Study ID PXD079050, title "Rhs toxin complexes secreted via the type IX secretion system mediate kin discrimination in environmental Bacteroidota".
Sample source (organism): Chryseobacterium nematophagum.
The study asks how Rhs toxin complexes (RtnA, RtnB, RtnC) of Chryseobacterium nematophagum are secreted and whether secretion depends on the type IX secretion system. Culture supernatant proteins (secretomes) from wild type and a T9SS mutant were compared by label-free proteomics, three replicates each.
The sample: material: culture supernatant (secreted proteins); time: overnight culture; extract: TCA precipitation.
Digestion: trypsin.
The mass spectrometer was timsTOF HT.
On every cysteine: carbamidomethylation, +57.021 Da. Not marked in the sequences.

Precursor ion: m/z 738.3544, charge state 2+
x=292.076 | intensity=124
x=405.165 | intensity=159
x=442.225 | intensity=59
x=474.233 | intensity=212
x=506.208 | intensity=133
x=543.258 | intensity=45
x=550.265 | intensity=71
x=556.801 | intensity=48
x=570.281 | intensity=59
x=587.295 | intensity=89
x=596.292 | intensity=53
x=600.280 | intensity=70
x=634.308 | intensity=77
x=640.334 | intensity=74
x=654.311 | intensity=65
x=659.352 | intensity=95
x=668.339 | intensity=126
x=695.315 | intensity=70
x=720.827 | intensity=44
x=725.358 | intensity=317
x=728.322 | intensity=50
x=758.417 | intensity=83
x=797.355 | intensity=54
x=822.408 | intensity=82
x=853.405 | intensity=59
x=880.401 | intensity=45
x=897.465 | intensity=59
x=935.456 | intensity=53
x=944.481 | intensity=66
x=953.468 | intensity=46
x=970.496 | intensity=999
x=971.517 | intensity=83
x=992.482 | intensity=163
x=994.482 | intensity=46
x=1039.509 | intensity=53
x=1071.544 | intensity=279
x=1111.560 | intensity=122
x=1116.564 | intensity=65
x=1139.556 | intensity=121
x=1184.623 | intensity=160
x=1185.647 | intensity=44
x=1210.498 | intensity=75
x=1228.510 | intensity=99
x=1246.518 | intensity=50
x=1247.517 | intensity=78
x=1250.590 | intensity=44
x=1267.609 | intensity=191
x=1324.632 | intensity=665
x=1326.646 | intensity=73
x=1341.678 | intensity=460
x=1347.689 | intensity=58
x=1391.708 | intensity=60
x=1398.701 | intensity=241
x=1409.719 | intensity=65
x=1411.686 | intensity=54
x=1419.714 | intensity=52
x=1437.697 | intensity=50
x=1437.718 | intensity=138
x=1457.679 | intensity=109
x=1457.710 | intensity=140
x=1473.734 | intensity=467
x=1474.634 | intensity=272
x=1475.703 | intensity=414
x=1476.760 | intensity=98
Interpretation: CMITPQAQEEIR
Match probability: 90%
Not ruled out: none found
Elemental formula: C60H102N18O21S2
Precursor error: +2.3 ppm
Matched intensity: 27%
Bonds covered: 3 of 11
Order not fixed by the main ion series: C1-M2, P5-R12
Peak labels:
x=292.076 | intensity=124 | label=b(2)
x=405.165 | intensity=159 | label=b(3)
x=442.225 | intensity=59 | label=?
x=474.233 | intensity=212 | label=?
x=506.208 | intensity=133 | label=b(4)
x=543.258 | intensity=45 | label=?
x=550.265 | intensity=71 | label=?
x=556.801 | intensity=48 | label=?
x=570.281 | intensity=59 | label=?
x=587.295 | intensity=89 | label=?
x=596.292 | intensity=53 | label=?
x=600.280 | intensity=70 | label=?
x=634.308 | intensity=77 | label=?
x=640.334 | intensity=74 | label=?
x=654.311 | intensity=65 | label=?
x=659.352 | intensity=95 | label=?
x=668.339 | intensity=126 | label=?
x=695.315 | intensity=70 | label=?
x=720.827 | intensity=44 | label=?
x=725.358 | intensity=317 | label=?
x=728.322 | intensity=50 | label=?
x=758.417 | intensity=83 | label=?
x=797.355 | intensity=54 | label=?
x=822.408 | intensity=82 | label=?
x=853.405 | intensity=59 | label=?
x=880.401 | intensity=45 | label=?
x=897.465 | intensity=59 | label=?
x=935.456 | intensity=53 | label=?
x=944.481 | intensity=66 | label=?
x=953.468 | intensity=46 | label=y(8)-NH3
x=970.496 | intensity=999 | label=y(8)
x=971.517 | intensity=83 | label=?
x=992.482 | intensity=163 | label=?
x=994.482 | intensity=46 | label=?
x=1039.509 | intensity=53 | label=?
x=1071.544 | intensity=279 | label=y(9)
x=1111.560 | intensity=122 | label=?
x=1116.564 | intensity=65 | label=?
x=1139.556 | intensity=121 | label=?
x=1184.623 | intensity=160 | label=y(10)
x=1185.647 | intensity=44 | label=?
x=1210.498 | intensity=75 | label=?
x=1228.510 | intensity=99 | label=?
x=1246.518 | intensity=50 | label=?
x=1247.517 | intensity=78 | label=?
x=1250.590 | intensity=44 | label=?
x=1267.609 | intensity=191 | label=?
x=1324.632 | intensity=665 | label=?
x=1326.646 | intensity=73 | label=?
x=1341.678 | intensity=460 | label=?
x=1347.689 | intensity=58 | label=?
x=1391.708 | intensity=60 | label=?
x=1398.701 | intensity=241 | label=?
x=1409.719 | intensity=65 | label=?
x=1411.686 | intensity=54 | label=?
x=1419.714 | intensity=52 | label=?
x=1437.697 | intensity=50 | label=?
x=1437.718 | intensity=138 | label=?
x=1457.679 | intensity=109 | label=?
x=1457.710 | intensity=140 | label=?
x=1473.734 | intensity=467 | label=?
x=1474.634 | intensity=272 | label=?
x=1475.703 | intensity=414 | label=precursor
x=1476.760 | intensity=98 | label=?